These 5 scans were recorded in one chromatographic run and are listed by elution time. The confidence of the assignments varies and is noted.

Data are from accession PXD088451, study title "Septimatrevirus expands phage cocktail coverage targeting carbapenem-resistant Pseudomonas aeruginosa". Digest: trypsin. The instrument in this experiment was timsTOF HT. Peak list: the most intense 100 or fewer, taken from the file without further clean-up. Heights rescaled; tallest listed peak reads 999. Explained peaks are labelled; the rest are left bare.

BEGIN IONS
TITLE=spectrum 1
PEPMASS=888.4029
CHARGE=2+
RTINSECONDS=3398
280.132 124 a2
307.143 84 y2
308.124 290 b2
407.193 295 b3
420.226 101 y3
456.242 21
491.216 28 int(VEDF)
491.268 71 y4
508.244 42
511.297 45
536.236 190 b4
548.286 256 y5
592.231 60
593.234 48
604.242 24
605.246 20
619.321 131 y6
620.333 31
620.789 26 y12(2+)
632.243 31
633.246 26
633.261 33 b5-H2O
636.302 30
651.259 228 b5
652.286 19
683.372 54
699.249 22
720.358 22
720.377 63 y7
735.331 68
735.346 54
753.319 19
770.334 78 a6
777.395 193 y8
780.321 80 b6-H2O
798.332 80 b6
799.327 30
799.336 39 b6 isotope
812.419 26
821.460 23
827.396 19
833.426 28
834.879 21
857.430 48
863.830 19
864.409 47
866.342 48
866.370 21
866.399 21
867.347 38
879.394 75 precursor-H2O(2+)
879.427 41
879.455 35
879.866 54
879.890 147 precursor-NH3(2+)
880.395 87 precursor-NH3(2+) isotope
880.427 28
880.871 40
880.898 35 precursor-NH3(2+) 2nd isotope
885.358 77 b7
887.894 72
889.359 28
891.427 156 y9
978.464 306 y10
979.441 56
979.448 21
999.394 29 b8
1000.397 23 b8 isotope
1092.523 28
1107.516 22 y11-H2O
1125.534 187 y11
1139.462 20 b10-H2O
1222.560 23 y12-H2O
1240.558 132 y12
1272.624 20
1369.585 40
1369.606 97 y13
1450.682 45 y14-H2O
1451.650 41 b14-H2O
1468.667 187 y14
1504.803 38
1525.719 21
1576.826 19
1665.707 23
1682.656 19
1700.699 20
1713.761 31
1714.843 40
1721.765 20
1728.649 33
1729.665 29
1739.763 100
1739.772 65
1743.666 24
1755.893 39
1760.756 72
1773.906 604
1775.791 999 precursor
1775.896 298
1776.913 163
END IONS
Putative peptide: (+57.02)-SYVEDFSNGTAGALC(+57.02)K (70%)

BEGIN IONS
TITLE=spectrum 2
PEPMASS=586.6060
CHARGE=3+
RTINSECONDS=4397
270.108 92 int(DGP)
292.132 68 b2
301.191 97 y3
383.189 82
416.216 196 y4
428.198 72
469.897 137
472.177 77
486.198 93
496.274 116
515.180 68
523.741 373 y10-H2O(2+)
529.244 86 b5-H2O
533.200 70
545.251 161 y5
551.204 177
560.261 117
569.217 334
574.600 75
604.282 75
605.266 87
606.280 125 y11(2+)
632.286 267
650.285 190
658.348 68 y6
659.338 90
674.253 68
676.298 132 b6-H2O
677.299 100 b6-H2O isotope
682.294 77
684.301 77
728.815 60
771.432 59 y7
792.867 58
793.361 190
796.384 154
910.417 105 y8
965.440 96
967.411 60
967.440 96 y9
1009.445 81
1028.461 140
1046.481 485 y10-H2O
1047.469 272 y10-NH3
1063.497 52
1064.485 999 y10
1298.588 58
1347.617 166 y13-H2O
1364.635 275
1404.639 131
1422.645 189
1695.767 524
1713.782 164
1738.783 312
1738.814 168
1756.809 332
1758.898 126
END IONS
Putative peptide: QYTPGFPGDLIEDGPK and an aluminium ion in place of three protons (+23.958 Da), position not fixed by the fragments (90%)

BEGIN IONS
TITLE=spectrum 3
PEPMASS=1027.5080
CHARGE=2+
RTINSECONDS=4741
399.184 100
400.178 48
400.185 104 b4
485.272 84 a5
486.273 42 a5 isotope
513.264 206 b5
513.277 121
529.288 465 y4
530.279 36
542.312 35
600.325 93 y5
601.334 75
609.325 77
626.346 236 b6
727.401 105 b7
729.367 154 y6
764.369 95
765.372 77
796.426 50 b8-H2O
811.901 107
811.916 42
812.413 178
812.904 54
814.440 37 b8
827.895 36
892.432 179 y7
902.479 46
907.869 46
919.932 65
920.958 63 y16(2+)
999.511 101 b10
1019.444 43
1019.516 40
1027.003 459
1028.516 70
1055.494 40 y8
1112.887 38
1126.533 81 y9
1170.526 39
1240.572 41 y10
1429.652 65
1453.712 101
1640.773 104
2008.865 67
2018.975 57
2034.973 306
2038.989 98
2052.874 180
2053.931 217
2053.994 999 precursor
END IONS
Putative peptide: (+57.02)-GVEGIITSNAYYEAPWAR (70%)

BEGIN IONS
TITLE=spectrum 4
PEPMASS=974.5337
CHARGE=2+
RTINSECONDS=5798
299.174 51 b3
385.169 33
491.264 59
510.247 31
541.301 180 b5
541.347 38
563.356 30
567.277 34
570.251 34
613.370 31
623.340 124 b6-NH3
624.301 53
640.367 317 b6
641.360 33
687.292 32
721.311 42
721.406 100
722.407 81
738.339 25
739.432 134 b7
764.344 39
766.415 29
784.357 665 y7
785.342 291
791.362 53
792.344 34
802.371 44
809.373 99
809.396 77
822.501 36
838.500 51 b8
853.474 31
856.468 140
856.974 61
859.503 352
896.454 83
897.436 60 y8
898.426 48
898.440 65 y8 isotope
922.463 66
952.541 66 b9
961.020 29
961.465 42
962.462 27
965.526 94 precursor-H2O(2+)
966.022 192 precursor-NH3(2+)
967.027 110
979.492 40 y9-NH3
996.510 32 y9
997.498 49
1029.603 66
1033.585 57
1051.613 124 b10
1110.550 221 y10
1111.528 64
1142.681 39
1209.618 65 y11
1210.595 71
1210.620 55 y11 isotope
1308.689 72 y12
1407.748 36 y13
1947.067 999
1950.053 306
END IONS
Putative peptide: ANILEVVVNVIPNT(-18.01)EGER (45%); else ANILEVVVNVIPNTEGE(-18.01)R (20%); else ANILEVVVNVIPNTE(-18.01)GER (20%)
Positional isomers that this scan does not fully resolve.

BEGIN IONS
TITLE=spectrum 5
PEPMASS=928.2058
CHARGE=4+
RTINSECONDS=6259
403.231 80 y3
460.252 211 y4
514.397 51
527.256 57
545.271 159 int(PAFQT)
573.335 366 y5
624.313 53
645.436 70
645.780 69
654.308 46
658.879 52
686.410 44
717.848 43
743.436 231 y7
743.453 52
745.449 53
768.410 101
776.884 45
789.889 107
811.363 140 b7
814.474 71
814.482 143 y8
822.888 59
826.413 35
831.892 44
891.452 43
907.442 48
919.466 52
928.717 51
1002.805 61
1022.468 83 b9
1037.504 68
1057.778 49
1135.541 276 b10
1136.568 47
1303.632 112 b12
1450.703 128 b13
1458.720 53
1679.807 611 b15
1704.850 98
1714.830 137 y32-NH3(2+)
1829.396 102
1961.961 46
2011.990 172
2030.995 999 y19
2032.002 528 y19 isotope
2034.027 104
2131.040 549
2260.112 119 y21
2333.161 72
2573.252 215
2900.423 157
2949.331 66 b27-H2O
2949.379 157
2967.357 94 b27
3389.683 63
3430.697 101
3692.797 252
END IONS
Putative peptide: TYGFLNDPNLPAFQTPPSQGW(+3.99)STADWAGIIGDIR (20%); else TYGFLNDPNLPAFQTPPSQGWSTADW(+3.99)AGIIGDIR (20%)
Positional isomers that this scan does not fully resolve.